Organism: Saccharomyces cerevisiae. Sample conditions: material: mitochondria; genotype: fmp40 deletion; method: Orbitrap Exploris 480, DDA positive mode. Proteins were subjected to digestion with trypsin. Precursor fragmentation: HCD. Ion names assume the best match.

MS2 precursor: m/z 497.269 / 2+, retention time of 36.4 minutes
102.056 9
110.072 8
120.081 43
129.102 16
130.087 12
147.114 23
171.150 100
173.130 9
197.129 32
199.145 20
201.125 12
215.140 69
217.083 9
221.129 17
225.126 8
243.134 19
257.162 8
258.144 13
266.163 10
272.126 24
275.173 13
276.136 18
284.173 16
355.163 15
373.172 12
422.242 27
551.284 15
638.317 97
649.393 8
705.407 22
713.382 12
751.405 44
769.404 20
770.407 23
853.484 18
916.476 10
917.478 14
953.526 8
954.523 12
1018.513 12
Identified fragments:
y1 147.114
y2 275.173
y3 422.242
y4 551.284
y5 638.317
y6 751.405
b2 243.134
y1-H2O 129.102
y1-NH3 130.087
y2-H2O 257.162
y2-NH3 258.144
b2-H2O 225.126
a1 102.056
a2 215.140
internal IS-CO 173.130
internal IS 201.125
internal SE 217.083
internal FQ 276.136
imm(F) 120.081
Possible peptides:
1. ELISEFQK | firm
Mods: none
Molecular formula: C45H72N10O15
Bond coverage: 6 of 7
Protein match: Elongation factor G, mitochondrial (MEF1, P25039)
Location: 749-756
Species: Saccharomyces cerevisiae
Observed mass: 992.523 Da
Order taken from the database: E1-L2